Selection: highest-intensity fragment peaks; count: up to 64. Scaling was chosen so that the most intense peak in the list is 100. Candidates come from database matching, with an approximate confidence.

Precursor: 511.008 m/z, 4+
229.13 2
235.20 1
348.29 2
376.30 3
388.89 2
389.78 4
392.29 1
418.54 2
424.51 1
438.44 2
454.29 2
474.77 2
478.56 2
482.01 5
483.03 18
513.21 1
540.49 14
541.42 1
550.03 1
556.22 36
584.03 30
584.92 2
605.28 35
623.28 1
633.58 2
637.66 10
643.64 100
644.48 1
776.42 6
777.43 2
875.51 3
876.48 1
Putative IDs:
1) (ac)-ADFEDRVSDEEK(itraq8)VR (prob. 0.99)
Modifications: acetylation on the N-terminus and an iTRAQ 8-plex tag on K12 | Monoisotopic mass: 2040.0067 Da | Intensity explained: 92% | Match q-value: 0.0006
Fragment annotation: y4^2 (418.54), y5^2 (483.03), y6^2 (540.49), y7^2 (584.03), y7^3 (389.78), y8^2 (633.58), y9^3 (474.77), y11^3 (556.22), y12^3 (605.28), y13^3 (643.64), b3 (376.30), b6 (776.42), b7 (875.51), b8^2 (482.01), y13-H2O^3 (637.66), b6 13C (777.43), b7 13C (876.48)

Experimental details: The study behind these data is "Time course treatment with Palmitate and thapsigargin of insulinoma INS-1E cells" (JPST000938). Sample: Rattus rattus. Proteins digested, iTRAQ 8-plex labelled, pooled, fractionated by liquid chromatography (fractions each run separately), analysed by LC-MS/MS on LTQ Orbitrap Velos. Sample details: material: INS-1E insulinoma cells; strain: INS-1E. For digestion, trypsin was used. Acquired on LTQ Orbitrap Velos with CID. The fragment scans are low resolution (about ±0.5 m/z).